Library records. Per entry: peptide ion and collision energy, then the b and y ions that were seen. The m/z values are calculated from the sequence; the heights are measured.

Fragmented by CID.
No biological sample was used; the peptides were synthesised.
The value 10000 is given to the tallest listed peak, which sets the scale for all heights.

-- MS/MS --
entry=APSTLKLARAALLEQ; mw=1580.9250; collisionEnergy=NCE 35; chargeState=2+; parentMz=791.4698
276.119 -> I=200 "y2"
357.177 -> I=200 "b4"
389.203 -> I=300 "y3"
470.261 -> I=500 "b5"
502.287 -> I=300 "y4"
505.311 -> I=200 "b10(2+)"
540.830 -> I=300 "b11(2+)"
556.843 -> I=200 "y10(2+)"
573.324 -> I=100 "y5"
597.372 -> I=1899 "b12(2+)"
598.356 -> I=700 "b6"
613.385 -> I=200 "y11(2+)"
644.361 -> I=600 "y6"
653.914 -> I=4099 "b13(2+)"
663.909 -> I=300 "y12(2+)"
707.425 -> I=900 "y13(2+)"
711.440 -> I=500 "b7"
718.435 -> I=10000 "b14(2+)"
755.951 -> I=1300 "y14(2+)"
782.477 -> I=3401 "b8"
800.462 -> I=600 "y7"
871.500 -> I=1500 "y8"
938.578 -> I=600 "b9"
984.584 -> I=2300 "y9"
1009.615 -> I=400 "b10"
1080.652 -> I=1300 "b11"
1112.679 -> I=2000 "y10"
1193.736 -> I=1200 "b12"
1225.763 -> I=1000 "y11"
1306.821 -> I=1000 "b13"
1326.810 -> I=200 "y12"
1413.842 -> I=200 "y13"
1435.863 -> I=700 "b14"

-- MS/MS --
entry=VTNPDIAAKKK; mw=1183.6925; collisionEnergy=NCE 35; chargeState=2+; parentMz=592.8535
201.123 -> I=800 "b2"
275.208 -> I=800 "y2"
315.166 -> I=900 "b3"
387.248 -> I=400 "y7(2+)"
403.303 -> I=500 "y3"
435.774 -> I=1200 "y8(2+)"
455.753 -> I=100 "b9(2+)"
474.340 -> I=800 "y4"
492.795 -> I=8198 "y9(2+)"
519.801 -> I=600 "b10(2+)"
527.246 -> I=2700 "b5"
543.319 -> I=5400 "y10(2+)"
545.377 -> I=1600 "y5"
640.330 -> I=700 "b6"
658.461 -> I=3601 "y6"
711.367 -> I=300 "b7"
773.488 -> I=500 "y7"
782.404 -> I=200 "b8"
870.541 -> I=10000 "y8"
910.499 -> I=500 "b9"
984.584 -> I=2700 "y9"
1038.594 -> I=2200 "b10"
1085.631 -> I=200 "y10"

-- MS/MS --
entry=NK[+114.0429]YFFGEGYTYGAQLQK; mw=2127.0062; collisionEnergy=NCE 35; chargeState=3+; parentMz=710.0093
258.661 -> I=600 "y4(2+)"
275.171 -> I=600 "y2"
294.179 -> I=200 "y5(2+)"
334.164 -> I=300 "b4(2+)"
357.188 -> I=1600 "b2"
388.255 -> I=1400 "y3"
404.222 -> I=1200 "y7(2+)"
407.698 -> I=700 "b5(2+)"
454.745 -> I=1899 "y8(2+)"
500.730 -> I=800 "b7(2+)"
516.314 -> I=2300 "y4"
520.251 -> I=1100 "b3"
529.241 -> I=700 "b8(2+)"
536.277 -> I=2600 "y9(2+)"
564.788 -> I=1300 "y10(2+)"
587.351 -> I=2700 "y5"
610.772 -> I=3501 "b9(2+)"
629.309 -> I=900 "y11(2+)"
644.373 -> I=10000 "y6"
657.820 -> I=1899 "y12(2+)"
661.296 -> I=7100 "b10(2+)"
667.320 -> I=1500 "b4"
731.354 -> I=1100 "y13(2+)"
742.828 -> I=2400 "b11(2+)"
771.338 -> I=1801 "b12(2+)"
804.888 -> I=800 "y14(2+)"
806.857 -> I=1200 "b13(2+)"
807.436 -> I=7002 "y7"
814.388 -> I=2000 "b5"
870.886 -> I=1500 "b14(2+)"
871.410 -> I=2700 "b6"
886.420 -> I=1600 "y15(2+)"
908.484 -> I=3601 "y8"
927.428 -> I=4500 "b15(2+)"
991.458 -> I=8901 "b16(2+)"
1000.452 -> I=2800 "b7"
1007.489 -> I=400 "y16(2+)"
1057.474 -> I=900 "b8"
1071.547 -> I=300 "y9"
1128.568 -> I=700 "y10"
1220.537 -> I=900 "b9"
1321.585 -> I=500 "b10"

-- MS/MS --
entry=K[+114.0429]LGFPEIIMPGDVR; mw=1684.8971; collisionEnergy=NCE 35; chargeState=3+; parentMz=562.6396
272.148 -> I=1400 "y5(2+)"
274.187 -> I=600 "y2"
337.668 -> I=1000 "y6(2+)"
356.229 -> I=200 "b2"
389.214 -> I=100 "y3"
394.210 -> I=500 "y7(2+)"
413.251 -> I=100 "b3"
446.236 -> I=300 "y4"
450.253 -> I=2000 "b7(2+)"
506.795 -> I=6099 "b8(2+)"
515.273 -> I=800 "y9(2+)"
543.289 -> I=10000 "y5"
572.315 -> I=1899 "b9(2+)"
620.842 -> I=300 "b10(2+)"
649.352 -> I=200 "b11(2+)"
657.372 -> I=300 "b5"
665.845 -> I=100 "y12(2+)"
674.329 -> I=2600 "y6"
706.866 -> I=300 "b12(2+)"
722.387 -> I=100 "y13(2+)"
786.414 -> I=800 "b6"
787.413 -> I=1100 "y7"
899.499 -> I=1500 "b7"
900.497 -> I=700 "y8"
1012.583 -> I=700 "b8"
1143.623 -> I=300 "b9"

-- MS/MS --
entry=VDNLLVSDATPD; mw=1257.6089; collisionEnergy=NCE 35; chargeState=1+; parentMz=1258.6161
555.314 -> I=300 "b5"
605.241 -> I=200 "y6"
654.382 -> I=700 "b6"
704.310 -> I=200 "y7"
741.414 -> I=200 "b7"
856.441 -> I=500 "b8"
927.478 -> I=1600 "b9"
1028.526 -> I=10000 "b10"
1125.579 -> I=100 "b11"

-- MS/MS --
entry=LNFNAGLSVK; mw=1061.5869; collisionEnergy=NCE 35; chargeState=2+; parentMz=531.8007
246.181 -> I=100 "y2"
333.213 -> I=1700 "y3"
344.703 -> I=400 "y7(2+)"
375.203 -> I=200 "b3"
418.237 -> I=200 "y8(2+)"
446.297 -> I=1600 "y4"
475.259 -> I=2900 "y9(2+)"
489.246 -> I=300 "b4"
503.319 -> I=10000 "y5"
560.283 -> I=6699 "b5"
617.304 -> I=700 "b6"
688.399 -> I=300 "y7"
730.388 -> I=1801 "b7"
817.420 -> I=200 "b8"
916.489 -> I=1100 "b9"
949.510 -> I=100 "y9"

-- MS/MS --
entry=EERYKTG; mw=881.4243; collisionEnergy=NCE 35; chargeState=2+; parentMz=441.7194
177.087 -> I=3735 "y2"
259.092 -> I=241 "b2"
305.182 -> I=361 "y3"
312.677 -> I=1566 "y5(2+)"
353.680 -> I=482 "b5(2+)"
377.198 -> I=8916 "y6(2+)"
404.203 -> I=5664 "b6(2+)"
415.194 -> I=1326 "b3"
468.245 -> I=241 "y4"
578.257 -> I=361 "b4"
624.346 -> I=844 "y5"
706.352 -> I=10000 "b5"

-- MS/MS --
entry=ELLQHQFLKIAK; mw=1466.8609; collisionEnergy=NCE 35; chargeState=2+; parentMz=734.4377
218.150 -> I=484 "y2"
243.134 -> I=484 "b2"
331.234 -> I=1290 "y3"
356.218 -> I=323 "b3"
459.329 -> I=1129 "y4"
484.277 -> I=484 "b4"
492.803 -> I=1129 "y8(2+)"
556.832 -> I=1129 "y9(2+)"
569.324 -> I=806 "b9(2+)"
572.413 -> I=806 "y5"
613.374 -> I=5161 "y10(2+)"
621.336 -> I=10000 "b5"
625.866 -> I=4355 "b10(2+)"
661.385 -> I=5967 "b11(2+)"
669.916 -> I=4678 "y11(2+)"
719.481 -> I=2097 "y6"
749.394 -> I=1129 "b6"
847.540 -> I=2742 "y7"
896.462 -> I=968 "b7"
984.599 -> I=4839 "y8"
1009.547 -> I=3547 "b8"
1112.657 -> I=1451 "y9"
1137.641 -> I=1451 "b9"
1225.742 -> I=323 "y10"
1250.726 -> I=1451 "b10"
1321.763 -> I=806 "b11"

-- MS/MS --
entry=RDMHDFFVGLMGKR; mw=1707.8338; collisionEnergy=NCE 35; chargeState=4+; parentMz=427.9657
175.119 -> I=600 "y1"
180.621 -> I=200 "y3(2+)"
219.092 -> I=200 "b5(3+)"
246.142 -> I=1100 "y4(2+)"
270.621 -> I=1600 "b4(2+)"
272.135 -> I=3701 "b2"
303.214 -> I=700 "y2"
328.134 -> I=3000 "b5(2+)"
331.194 -> I=800 "y6(2+)"
350.160 -> I=200 "b8(3+)"
360.235 -> I=4099 "y3"
380.729 -> I=1000 "y7(2+)"
390.543 -> I=100 "y10(3+)"
401.669 -> I=1300 "b6(2+)"
403.176 -> I=1500 "b3"
406.862 -> I=100 "b10(3+)"
436.229 -> I=500 "y11(3+)"
454.263 -> I=2000 "y8(2+)"
475.203 -> I=2000 "b7(2+)"
479.909 -> I=10000 "y12(3+)"
491.276 -> I=3601 "y4"
512.248 -> I=100 "b13(3+)"
518.251 -> I=300 "y13(3+)"
524.737 -> I=600 "b8(2+)"
527.797 -> I=1700 "y9(2+)"
540.235 -> I=500 "b4"
553.248 -> I=8901 "b9(2+)"
585.310 -> I=5498 "y10(2+)"
604.360 -> I=400 "y5"
609.790 -> I=1500 "b10(2+)"
653.840 -> I=600 "y11(2+)"
655.262 -> I=400 "b5"
661.381 -> I=1400 "y6"
760.450 -> I=400 "y7"
802.330 -> I=200 "b6"
1105.488 -> I=100 "b9"

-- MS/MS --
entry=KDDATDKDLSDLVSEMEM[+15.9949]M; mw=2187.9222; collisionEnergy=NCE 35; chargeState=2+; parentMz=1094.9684
359.156 -> I=500 "b3"
426.136 -> I=833 "y3"
430.193 -> I=333 "b4"
531.241 -> I=500 "b5"
557.177 -> I=1500 "y4"
602.770 -> I=333 "b11(2+)"
646.268 -> I=2666 "b6"
659.312 -> I=500 "b12(2+)"
686.219 -> I=500 "y5"
708.846 -> I=1333 "b13(2+)"
752.362 -> I=333 "b14(2+)"
772.338 -> I=667 "y13(2+)"
773.251 -> I=3167 "y6"
774.363 -> I=2333 "b7"
816.884 -> I=1500 "b15(2+)"
829.852 -> I=500 "y14(2+)"
872.320 -> I=1500 "y7"
880.375 -> I=500 "y15(2+)"
882.404 -> I=1333 "b16(2+)"
889.390 -> I=2333 "b8"
946.925 -> I=3667 "b17(2+)"
973.407 -> I=667 "y17(2+)"
985.404 -> I=3167 "y8"
1002.474 -> I=3999 "b9"
1020.443 -> I=3833 "b18(2+)"
1030.921 -> I=7666 "y18(2+)"
1100.431 -> I=167 "y9"
1187.463 -> I=1333 "y10"
1204.533 -> I=4666 "b11"
1300.547 -> I=1000 "y11"
1317.617 -> I=3000 "b12"
1415.574 -> I=500 "y12"
1416.685 -> I=10000 "b13"
1503.717 -> I=1500 "b14"
1543.669 -> I=3000 "y13"
1632.760 -> I=2333 "b15"
1658.696 -> I=500 "y14"
1759.743 -> I=333 "y15"
1763.800 -> I=1500 "b16"
1830.781 -> I=833 "y16"
1892.843 -> I=1000 "b17"
1945.807 -> I=833 "y17"